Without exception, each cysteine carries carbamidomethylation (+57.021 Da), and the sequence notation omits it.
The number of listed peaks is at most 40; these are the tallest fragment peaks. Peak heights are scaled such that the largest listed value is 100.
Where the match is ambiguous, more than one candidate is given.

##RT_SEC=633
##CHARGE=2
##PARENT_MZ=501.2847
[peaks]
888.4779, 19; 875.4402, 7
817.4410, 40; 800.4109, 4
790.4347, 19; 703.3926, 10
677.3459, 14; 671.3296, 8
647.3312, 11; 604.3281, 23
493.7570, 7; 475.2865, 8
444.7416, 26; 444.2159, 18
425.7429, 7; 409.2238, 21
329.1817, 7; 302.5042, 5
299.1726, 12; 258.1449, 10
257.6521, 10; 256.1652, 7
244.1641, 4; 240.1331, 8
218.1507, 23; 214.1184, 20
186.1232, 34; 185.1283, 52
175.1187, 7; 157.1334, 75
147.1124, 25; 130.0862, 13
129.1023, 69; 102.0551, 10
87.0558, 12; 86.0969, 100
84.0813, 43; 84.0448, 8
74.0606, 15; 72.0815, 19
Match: IANVEKEAK
Match probability: 99%
Not ruled out: none close
Mods: none | Molecular formula: C43H76N12O15 | Bonds covered: 7 of 8 | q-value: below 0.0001 | Protein match: H(+)-transporting two-sector ATPase (100121100, A0A7M7GEF0) | Observed mass: 1000.555 Da | Residues whose order the peaks leave open: K6-E7
Annotation: 147.1124 y1 +K | 218.1507 y2 +A | 475.2865 y4 +KE | 604.3281 y5 +E | 703.3926 y6 +V | 817.4410 y7 +N | 409.2238 y7^2 | 888.4779 y8 +A | 444.7416 y8^2 | 185.1283 b2 +IA | 299.1726 b3 +N | 129.1023 y1-18 | 130.0862 y1-17 | 329.1817 y3-18 | 800.4109 y7-17 | 157.1334 a2 | 186.1232 internal NV-28 | 214.1184 internal NV | 240.1331 internal EK-18 | 258.1449 internal EK | 72.0815 Imm-V | 84.0448 Imm-E-18 | 84.0813 Imm-K-17 | 86.0969 Imm-L/I | 87.0558 Imm-N | 102.0551 Imm-E

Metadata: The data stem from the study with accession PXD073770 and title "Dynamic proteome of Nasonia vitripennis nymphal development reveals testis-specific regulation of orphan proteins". The sample originates from Nasonia vitripennis. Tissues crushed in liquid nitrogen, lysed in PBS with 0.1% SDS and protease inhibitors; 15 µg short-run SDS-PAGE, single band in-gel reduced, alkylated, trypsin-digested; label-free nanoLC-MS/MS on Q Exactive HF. The digest was prepared with trypsin. Instrument = Q Exactive HF.